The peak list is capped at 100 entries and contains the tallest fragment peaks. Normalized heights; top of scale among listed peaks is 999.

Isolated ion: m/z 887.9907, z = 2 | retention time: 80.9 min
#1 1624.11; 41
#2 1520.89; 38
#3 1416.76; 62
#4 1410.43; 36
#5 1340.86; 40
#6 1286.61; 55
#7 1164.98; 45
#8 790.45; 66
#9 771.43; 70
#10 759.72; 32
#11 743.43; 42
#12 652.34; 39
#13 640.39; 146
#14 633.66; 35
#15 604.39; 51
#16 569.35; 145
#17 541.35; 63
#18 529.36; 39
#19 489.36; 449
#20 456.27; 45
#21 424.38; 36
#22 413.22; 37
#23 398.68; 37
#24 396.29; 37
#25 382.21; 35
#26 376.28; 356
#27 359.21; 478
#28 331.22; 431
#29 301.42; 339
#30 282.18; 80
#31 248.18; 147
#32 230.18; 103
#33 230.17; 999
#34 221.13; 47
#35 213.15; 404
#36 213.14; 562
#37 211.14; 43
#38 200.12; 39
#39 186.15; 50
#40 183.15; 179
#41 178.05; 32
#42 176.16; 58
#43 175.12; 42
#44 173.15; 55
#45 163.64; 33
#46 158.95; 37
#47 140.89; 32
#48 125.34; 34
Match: (+229.16)-EPLAMDVGEDLK(+229.16)
Certainty: 0.99
Chemical formula: C72[13C]8H133N15[15N]2O25S; Calculated monoisotopic mass: 1773.9588 Da; Matched intensity: 57%; Residues the ladder does not order: D6-V7, G8-E9
Interpreted peaks: intact tag = 230.17, b1 = 359.21, y2 = 489.36, a1 = 331.22, y1 = 376.28, b4 = 640.39, b3 = 569.35, internal-PLA = 282.18, b5 = 771.43, y5 = 790.45, a3 = 541.35, y11 = 1416.76, b10 = 1286.61, y3 = 604.39, b2 = 456.27, a5 = 743.43, internal-PLAM = 413.22

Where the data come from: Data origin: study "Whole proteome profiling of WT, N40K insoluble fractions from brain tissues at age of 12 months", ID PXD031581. The analysed material came from Mus musculus. Sample details: run type: fraction series; material: hippocampus; time: 12 months of age; extract: RIPA-insoluble fraction (8 M urea, 2% SDS); tmt mix: wild type and N40K transgenic; fraction: 30. Digestion of the proteins employed trypsin. Instrument: Q Exactive HF, HCD.